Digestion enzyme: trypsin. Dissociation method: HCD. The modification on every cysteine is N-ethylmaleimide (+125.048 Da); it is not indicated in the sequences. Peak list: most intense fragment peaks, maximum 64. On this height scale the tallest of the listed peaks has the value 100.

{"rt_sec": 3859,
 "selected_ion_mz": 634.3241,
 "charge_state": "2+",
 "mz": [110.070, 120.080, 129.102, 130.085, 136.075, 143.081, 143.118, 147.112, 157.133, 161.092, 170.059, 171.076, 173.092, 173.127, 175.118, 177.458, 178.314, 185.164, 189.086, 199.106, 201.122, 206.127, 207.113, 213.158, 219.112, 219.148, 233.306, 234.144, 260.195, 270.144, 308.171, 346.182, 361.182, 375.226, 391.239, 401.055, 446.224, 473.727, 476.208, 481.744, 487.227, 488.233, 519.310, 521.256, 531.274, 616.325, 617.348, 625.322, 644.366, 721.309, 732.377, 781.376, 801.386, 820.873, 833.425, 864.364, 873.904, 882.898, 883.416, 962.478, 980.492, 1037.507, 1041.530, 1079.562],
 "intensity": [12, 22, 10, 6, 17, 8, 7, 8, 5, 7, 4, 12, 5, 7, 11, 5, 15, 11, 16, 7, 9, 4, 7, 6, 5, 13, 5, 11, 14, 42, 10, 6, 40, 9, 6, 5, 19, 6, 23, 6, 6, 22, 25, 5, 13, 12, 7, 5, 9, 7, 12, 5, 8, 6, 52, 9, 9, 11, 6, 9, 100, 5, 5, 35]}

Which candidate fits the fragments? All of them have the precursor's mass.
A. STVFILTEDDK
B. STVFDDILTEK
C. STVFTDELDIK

Which one? C, STVFTDELDIK. How many b and y ions match? 5 for A, 5 for B and 9 for C.

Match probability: 99%
Ion assignments: immonium F = 120.080, y1-18 = 129.102, y1-17 = 130.085, y1 = 147.112, a2 = 161.092, b2-18 = 171.076, TV-28 internal = 173.127, b2 = 189.086, TV internal = 201.122, y2 = 260.195, b3-18 = 270.144, y3 = 375.226, y8-18^2 = 481.744, y9-18^2 = 531.274, y5 = 617.348, parent-18^2 = 625.322, y6 = 732.377, y7 = 833.425, y8-18 = 962.478, y8 = 980.492, y9 = 1079.562